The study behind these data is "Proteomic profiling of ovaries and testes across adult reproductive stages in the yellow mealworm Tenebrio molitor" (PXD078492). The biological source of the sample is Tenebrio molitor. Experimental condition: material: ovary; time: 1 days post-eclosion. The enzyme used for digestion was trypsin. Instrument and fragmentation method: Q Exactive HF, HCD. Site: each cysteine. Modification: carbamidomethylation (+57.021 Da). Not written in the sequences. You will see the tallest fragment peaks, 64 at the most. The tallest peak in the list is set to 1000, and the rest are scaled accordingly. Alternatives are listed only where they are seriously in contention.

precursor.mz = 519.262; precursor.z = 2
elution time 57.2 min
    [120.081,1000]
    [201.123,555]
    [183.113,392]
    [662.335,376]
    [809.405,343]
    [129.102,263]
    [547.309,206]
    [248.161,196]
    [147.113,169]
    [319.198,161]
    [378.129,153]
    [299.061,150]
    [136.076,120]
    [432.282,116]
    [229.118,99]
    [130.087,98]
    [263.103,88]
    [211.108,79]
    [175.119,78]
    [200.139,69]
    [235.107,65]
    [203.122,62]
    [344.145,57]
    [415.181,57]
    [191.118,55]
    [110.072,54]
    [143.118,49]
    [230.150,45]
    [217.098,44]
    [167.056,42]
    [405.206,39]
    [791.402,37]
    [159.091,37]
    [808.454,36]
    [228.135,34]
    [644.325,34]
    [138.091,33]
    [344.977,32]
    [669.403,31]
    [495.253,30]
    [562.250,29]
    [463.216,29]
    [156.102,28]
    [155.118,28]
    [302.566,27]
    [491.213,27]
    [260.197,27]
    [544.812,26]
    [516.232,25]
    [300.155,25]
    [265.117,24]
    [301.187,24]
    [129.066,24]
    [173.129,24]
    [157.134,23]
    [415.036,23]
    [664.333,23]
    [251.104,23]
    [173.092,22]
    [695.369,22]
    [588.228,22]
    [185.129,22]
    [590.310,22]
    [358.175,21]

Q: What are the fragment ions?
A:
ion	m/z
y1	147.11
y2	248.16
y3	319.20
y4	432.28
y5	547.31
y6	662.34
y7	809.41
y7++	405.21
b2	229.12
b4	491.21
y1-H2O	129.10
y1-NH3	130.09
y2-H2O	230.15
y3-H2O	301.19
y6-H2O	644.33
b2-H2O	211.11
b3-H2O	358.18
b5-H2O	588.23
a2	201.12
a4	463.22
internal-LA-CO	157.13
internal-AT	173.09
internal-LA	185.13
internal-FD-CO	235.11
internal-FD	263.10
internal-DLA	300.16
internal-DDL	344.15
internal-FDD	378.13
internal-DDLA	415.18
immonium F	120.08

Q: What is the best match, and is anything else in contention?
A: {"EVFDDLATK": "99%"}

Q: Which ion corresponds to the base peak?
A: The peak at m/z 120.081 is the ion immonium F, which here means the immonium ion of phenylalanine.